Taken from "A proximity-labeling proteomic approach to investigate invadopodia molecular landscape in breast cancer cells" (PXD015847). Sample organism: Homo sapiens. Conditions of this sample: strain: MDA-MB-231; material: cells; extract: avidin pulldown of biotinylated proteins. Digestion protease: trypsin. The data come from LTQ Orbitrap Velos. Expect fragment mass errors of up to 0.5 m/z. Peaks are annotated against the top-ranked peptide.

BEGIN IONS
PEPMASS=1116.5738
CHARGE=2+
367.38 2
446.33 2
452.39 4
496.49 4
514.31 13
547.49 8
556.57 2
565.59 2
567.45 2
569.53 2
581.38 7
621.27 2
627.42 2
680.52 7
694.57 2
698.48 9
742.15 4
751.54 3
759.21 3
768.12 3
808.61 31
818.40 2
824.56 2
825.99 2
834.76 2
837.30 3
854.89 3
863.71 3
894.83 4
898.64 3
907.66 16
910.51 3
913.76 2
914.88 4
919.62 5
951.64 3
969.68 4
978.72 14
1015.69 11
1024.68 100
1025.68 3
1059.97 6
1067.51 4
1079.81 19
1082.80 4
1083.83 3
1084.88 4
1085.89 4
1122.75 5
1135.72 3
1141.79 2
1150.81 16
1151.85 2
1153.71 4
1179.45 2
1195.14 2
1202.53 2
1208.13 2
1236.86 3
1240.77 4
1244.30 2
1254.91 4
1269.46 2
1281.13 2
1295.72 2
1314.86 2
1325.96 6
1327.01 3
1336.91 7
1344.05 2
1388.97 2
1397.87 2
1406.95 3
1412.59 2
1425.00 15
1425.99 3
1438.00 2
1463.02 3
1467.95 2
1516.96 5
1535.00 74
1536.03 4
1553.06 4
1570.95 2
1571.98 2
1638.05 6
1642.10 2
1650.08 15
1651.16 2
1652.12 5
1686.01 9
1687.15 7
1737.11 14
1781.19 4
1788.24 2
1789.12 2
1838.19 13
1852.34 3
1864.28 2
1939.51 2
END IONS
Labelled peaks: 452.39 -> y4, 581.38 -> y5 +E, 751.54 -> y7 +AV, 808.61 -> y8 +G, 907.66 -> y9 +V, 978.72 -> y10 +A, 1079.81 -> y11 +T, 1150.81 -> y12 +A, 1336.91 -> y13 +E(cam), 1438.00 -> y14 +T, 1535.00 -> y15 +P, 768.12 -> y15++, 1650.08 -> y16 +D, 1737.11 -> y17 +S, 1838.19 -> y18 +T, 919.62 -> y18++, 1024.68 -> y20++ +PI, 496.49 -> b5, 698.48 -> b7 +SD, 1082.80 -> b10 +PTE(cam), 1153.71 -> b11 +A, 1254.91 -> b12 +T, 1325.96 -> b13 +A, 1425.00 -> b14 +V, 1553.06 -> b16 +GA, 1652.12 -> b17 +V, 1781.19 -> b18 +E, 1852.34 -> b19 +A, 1516.96 -> y15-H2O, 1015.69 -> y20-H2O++, 1135.72 -> b11-H2O, 1236.86 -> b12-H2O, 1406.95 -> b14-H2O, 1083.83 -> b10 isotope, 1151.85 -> y12 isotope, 1327.01 -> b13 isotope, 1425.99 -> b14 isotope, 1536.03 -> y15 isotope, 1651.16 -> y16 isotope
Peptide matches: {"LAPITSDPTE(cam)ATAVGAVEASFK": "90%"}
Mods: carbamidomethylation on E10 | Monoisotopic mass: 2231.1321 Da | Precursor error: +0.4 ppm | Bonds covered: 17 of 21 | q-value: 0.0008 | From protein: Pyruvate kinase PKM (PKM, P14618) | Organism: Homo sapiens | Neutral mass: 2231.133 Da